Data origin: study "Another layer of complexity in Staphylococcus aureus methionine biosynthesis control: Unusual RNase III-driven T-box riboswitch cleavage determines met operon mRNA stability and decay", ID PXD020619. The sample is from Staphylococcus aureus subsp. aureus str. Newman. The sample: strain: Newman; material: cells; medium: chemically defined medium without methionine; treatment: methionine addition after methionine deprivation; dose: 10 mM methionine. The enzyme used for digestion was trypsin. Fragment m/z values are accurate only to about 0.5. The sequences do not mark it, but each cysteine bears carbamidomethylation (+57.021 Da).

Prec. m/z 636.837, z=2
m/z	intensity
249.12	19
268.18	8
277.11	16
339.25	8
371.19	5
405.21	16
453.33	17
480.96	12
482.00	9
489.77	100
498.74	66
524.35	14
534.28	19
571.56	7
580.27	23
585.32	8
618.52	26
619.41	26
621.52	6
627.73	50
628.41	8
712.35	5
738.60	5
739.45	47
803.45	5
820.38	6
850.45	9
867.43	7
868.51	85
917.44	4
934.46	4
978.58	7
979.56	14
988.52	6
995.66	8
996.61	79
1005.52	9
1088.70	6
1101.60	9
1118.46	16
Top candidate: LYQETNANAIK[Label:13C(6)15N(2)] - firm
Modified residues: a heavy SILAC label on K11; Chemical formula: C49[13C]6H89N13[15N]2O19; Calculated mass: 1271.6601 Da; Intensity explained: 83%; Bond coverage: 9 of 10; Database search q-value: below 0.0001; Protein: 3-methyl-2-oxobutanoate hydroxymethyltransferase (panB, A6QK86); Species: Staphylococcus aureus; Stretches of unproven order: T5-N6
Fragment matches: 249.12 is a2 | 268.18 is y2 | 277.11 is b2 | 339.25 is y3 | 405.21 is b3 | 453.33 is y4 | 489.77 is y9-H2O++ | 498.74 is y9++ | 524.35 is y5 | 534.28 is b4 | 580.27 is y10++ | 627.73 is p-H2O++ | 739.45 is y7 | 803.45 is b7-NH3 | 820.38 is b7 | 850.45 is y8-H2O | 868.51 is y8 | 917.44 is b8-NH3 | 934.46 is b8 | 978.58 is y9-H2O | 979.56 is y9-NH3 | 988.52 is b9-NH3 | 996.61 is y9 | 1005.52 is b9 | 1101.60 is b10-NH3 | 1118.46 is b10